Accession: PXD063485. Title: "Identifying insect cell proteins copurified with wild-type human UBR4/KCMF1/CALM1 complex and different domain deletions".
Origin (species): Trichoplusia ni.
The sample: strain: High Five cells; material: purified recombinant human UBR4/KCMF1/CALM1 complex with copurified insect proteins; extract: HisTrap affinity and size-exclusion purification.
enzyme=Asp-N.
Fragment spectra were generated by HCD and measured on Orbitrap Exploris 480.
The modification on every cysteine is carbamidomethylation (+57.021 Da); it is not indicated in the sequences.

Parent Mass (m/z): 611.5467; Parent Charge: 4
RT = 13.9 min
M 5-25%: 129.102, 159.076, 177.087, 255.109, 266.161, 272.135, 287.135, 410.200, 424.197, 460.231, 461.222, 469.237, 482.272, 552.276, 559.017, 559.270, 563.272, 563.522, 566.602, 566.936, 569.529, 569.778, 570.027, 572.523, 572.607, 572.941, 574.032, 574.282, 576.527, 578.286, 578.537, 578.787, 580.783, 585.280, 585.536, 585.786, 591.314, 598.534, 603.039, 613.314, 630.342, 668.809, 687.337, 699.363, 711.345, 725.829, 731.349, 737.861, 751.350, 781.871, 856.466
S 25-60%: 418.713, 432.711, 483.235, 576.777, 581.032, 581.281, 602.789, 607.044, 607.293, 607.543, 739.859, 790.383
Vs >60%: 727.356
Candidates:
1. DRPLMNHTGGEQNHKHKTGQAS, probability 99%
Modifications: none; Formula: C99H159N37O34S; Precursor mass error: +0.2 ppm; Cleavages seen: 13 of 21; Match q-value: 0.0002; From protein: Bifunctional UDP-N-acetylglucosamine transferase and deubiquitinase ALG13 (LOC113500182, A0A7E5W7U2); Protein's organism: Trichoplusia ni
Matched peaks:
| m/z | ion |
|---|---|
| 159.076 | y2-H2O |
| 177.087 | y2 |
| 255.109 | b2-NH3 |
| 266.161 | int. HK |
| 272.135 | b2 |
| 287.135 | y3-H2O |
| 424.197 | b7-NH3(2+) |
| 432.711 | b7(2+) |
| 482.272 | b4 |
| 483.235 | b8(2+) |
| 572.607 | b15(3+) |
| 572.941 | y16(3+) |
| 574.282 | y6-NH3 |
| 591.314 | y6 |
| 607.044 | parent-H2O(4+) |
| 607.293 | parent-NH3(4+) |
| 607.543 | parent-NH3(4+) M+1 |
| 613.314 | b5 |
| 668.809 | b12(2+) |
| 699.363 | a6 |
| 711.345 | y13(2+) |
| 725.829 | b13(2+) |
| 727.356 | b6 |
| 731.349 | y14-NH3(2+) |
| 739.859 | y14(2+) |
| 781.871 | y15-NH3(2+) |
| 790.383 | y15(2+) |
| 856.466 | y8 |